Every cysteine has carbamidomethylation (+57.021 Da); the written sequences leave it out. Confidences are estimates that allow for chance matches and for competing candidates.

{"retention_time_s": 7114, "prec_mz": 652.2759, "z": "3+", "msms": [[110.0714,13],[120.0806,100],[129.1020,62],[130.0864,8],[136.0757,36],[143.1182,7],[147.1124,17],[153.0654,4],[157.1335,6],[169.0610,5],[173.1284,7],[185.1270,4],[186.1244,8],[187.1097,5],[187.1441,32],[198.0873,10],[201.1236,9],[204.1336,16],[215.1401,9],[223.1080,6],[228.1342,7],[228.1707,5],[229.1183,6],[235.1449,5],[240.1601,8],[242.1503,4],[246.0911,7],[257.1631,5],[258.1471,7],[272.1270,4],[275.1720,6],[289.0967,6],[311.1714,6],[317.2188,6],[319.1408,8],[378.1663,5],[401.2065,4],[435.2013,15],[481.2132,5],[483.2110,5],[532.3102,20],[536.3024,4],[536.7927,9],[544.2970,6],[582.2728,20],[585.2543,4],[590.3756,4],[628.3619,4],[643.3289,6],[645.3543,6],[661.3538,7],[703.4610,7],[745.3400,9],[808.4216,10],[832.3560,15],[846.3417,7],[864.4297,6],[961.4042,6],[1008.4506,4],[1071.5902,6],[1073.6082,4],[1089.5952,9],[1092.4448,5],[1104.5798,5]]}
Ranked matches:
1. EGGLNMNFMESYFCQK (prob. 99%)
PTMs: only the fixed ones
Formula: C84H123N21O27S3
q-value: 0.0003
Source protein: Desmoglein-1 (DSG1, Q02413)
Residues: 686-701
Taxon: Homo sapiens
Order not fixed by the main ion series: E1-F8
What each peak is: 120.0806 [imm(F)], 129.1020 [y1-H2O], 130.0864 [y1-NH3], 136.0757 [imm(Y)], 147.1124 [y1], 169.0610 [b2-H2O], 228.1342 [internal-GGL], 258.1471 [y2-NH3], 275.1720 [y2], 435.2013 [y3], 481.2132 [y7++], 582.2728 [y4], 745.3400 [y5], 832.3560 [y6], 846.3417 [b8-NH3], 961.4042 [y7], 1092.4448 [y8]

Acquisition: This one is from Homo sapiens. The proteins were cleaved with trypsin. Fragmentation: HCD.